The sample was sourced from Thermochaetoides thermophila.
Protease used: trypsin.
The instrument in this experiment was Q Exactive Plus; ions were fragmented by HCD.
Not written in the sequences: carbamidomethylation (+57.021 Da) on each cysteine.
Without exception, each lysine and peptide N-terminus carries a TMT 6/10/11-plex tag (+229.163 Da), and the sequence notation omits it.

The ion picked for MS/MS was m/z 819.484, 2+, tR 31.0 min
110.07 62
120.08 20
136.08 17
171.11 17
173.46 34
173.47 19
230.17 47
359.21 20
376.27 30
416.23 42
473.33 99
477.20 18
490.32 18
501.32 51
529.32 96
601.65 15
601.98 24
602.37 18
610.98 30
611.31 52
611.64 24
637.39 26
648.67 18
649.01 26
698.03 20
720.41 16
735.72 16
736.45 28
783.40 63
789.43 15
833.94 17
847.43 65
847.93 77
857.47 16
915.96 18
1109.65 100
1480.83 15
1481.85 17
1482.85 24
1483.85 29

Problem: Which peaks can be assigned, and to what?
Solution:
| m/z | ion |
|---|---|
| 376.27 | y1+ +K |
| 490.32 | y2+ +N |
| 637.39 | y3+ +F |
| 736.45 | y4+ +V |
| 1109.65 | y7+ +PYI |
| 359.21 | b1+ +E |
| 416.23 | b2+ +G |
| 529.32 | b3+ +I |
| 789.43 | b5+ +PY |
| 501.32 | a3+ |
| 120.08 | imm. F |
| 136.08 | imm. Y |
| 230.17 | intact tag |

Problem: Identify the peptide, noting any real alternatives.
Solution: EGIPYIVFNK (prob. 99%)

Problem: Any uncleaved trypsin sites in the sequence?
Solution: Zero.

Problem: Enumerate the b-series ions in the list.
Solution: b1, b2, b3 and b5.

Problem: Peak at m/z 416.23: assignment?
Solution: The identity of the m/z 416.23 peak is b2+: the first 2 residues (EG), charge 1+.

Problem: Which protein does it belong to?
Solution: Sulfite reductase [NADPH] flavoprotein component-like protein (CTHT_0043350, G0S8T8, Chaetomium thermophilum), residues 1164 to 1173.